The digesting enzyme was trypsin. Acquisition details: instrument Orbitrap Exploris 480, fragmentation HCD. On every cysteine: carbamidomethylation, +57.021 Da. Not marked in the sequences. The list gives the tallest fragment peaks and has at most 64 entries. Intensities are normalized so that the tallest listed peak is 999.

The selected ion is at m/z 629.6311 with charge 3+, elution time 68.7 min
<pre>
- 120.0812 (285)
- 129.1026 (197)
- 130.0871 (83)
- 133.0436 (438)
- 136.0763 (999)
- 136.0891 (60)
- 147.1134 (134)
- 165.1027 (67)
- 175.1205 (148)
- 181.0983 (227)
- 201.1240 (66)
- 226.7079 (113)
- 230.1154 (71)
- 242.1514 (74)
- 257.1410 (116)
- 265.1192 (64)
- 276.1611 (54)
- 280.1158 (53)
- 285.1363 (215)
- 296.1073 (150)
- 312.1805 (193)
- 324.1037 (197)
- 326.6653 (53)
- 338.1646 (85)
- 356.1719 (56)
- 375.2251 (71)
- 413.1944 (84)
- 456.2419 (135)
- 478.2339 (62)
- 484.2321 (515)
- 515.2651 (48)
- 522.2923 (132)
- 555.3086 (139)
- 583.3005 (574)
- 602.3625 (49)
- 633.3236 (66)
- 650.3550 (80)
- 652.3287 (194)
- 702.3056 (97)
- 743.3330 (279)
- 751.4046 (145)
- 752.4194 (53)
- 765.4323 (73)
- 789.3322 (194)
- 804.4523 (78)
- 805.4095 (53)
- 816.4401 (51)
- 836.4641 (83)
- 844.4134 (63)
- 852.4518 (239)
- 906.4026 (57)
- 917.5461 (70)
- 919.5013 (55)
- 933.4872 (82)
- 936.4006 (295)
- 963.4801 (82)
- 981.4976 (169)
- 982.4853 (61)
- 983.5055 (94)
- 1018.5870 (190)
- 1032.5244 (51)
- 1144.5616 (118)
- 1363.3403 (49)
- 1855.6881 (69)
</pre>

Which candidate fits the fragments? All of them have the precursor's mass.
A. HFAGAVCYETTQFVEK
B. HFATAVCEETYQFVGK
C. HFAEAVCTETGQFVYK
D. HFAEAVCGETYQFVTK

HFAGAVCYETTQFVEK, listed as A. Matched b and y fragment ions: 15 for A, 3 for B, 3 for C and 3 for D.

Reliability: high
Fragment annotation:
imm(F): 120.0812
y1-H2O: 129.1026
y1-NH3: 130.0871
imm(C(cam)): 133.0436
imm(Y): 136.0763
y1: 147.1134
int TQ: 230.1154
a2: 257.1410
b2: 285.1363
int CY-CO: 296.1073
int CY: 324.1037
b3-H2O: 338.1646
b3: 356.1719
y3: 375.2251
b4: 413.1944
int TTQF: 478.2339
b5: 484.2321
y4: 522.2923
a6: 555.3086
b6: 583.3005
y5-NH3: 633.3236
y5: 650.3550
b7: 743.3330
y6: 751.4046
y7: 852.4518
b8: 906.4026
y8-H2O: 963.4801
y8: 981.4976
y9: 1144.5616